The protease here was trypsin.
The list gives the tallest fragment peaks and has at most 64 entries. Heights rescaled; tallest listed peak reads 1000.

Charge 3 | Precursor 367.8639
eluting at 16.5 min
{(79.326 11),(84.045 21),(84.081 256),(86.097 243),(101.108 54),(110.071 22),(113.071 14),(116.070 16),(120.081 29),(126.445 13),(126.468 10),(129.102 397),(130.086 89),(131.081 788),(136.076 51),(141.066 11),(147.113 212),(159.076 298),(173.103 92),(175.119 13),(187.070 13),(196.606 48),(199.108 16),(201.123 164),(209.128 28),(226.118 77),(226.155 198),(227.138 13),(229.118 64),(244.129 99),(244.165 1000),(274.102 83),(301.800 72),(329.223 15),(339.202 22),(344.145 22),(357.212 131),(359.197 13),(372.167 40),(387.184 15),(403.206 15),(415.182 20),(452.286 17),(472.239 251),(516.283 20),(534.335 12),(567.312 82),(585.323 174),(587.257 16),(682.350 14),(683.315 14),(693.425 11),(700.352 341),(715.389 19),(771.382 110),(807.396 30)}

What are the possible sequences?
  SADIDKLDPK (very high, 99%)

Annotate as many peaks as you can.
y2 (244.165), a2 (131.081), y1-18 (129.102), b2 (159.076), Imm-K-17 (84.081), internal DIDK (472.239), Imm-L/I (86.097), y1 (147.113), y2-18 (226.155), internal DI-28 (201.123), internal IDK (357.212), internal DK (244.129), y1-17 (130.086), b3 (274.102), internal DI (229.118), Imm-K (101.108), internal DID (344.145), internal ADID (415.182), y6 (715.389), b4 (387.184), y2-17 (227.138), y3 (359.197), internal AD (187.070), b2-18 (141.066)